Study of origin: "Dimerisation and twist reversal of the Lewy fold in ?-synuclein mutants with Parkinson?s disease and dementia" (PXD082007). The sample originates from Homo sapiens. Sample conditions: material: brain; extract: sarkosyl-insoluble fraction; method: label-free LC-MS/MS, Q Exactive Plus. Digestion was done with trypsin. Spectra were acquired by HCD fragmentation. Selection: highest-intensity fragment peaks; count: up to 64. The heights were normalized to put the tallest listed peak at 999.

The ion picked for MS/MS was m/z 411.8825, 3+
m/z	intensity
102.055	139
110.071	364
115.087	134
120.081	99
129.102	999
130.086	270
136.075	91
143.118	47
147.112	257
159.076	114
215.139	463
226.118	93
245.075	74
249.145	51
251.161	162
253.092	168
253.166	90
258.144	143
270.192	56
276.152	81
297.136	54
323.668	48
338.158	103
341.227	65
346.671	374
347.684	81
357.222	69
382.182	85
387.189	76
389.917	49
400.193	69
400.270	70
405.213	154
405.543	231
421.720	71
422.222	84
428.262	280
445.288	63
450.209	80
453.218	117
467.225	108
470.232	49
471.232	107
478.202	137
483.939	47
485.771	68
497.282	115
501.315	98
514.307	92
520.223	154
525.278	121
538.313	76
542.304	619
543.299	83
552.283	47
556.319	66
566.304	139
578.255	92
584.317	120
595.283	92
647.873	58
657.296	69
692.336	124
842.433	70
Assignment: LRSANPQDHPV
Probability: 0.99
Lower-ranked matches: none
Molecular formula: C52H84N18O17
Theoretical neutral mass: 1232.6262 Da
Mass error: -0.4 ppm
Share of listed intensity explained: 36%
Backbone bonds with an ion: 7 of 10
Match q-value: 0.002
From protein: Choline dehydrogenase, mitochondrial (CHDH, Q8NE62)
Position in protein: 437-447
Measured neutral mass: 1232.626 Da
Specificity: one end was not made by the enzyme
Order not fixed by the main ion series: L1-R2, D8-H9, P10-V11
Annotation:
110.071 imm. H
215.139 y2+
253.166 b2-NH3+
270.192 b2+
338.158 y6-NH3++
346.671 y6++
357.222 b3+
428.262 b4+
467.225 y4+
478.202 internal-PQDH
514.307 a5+
525.278 b5-NH3+
542.304 b5+
578.255 y5-NH3+
595.283 y5+
692.336 y6+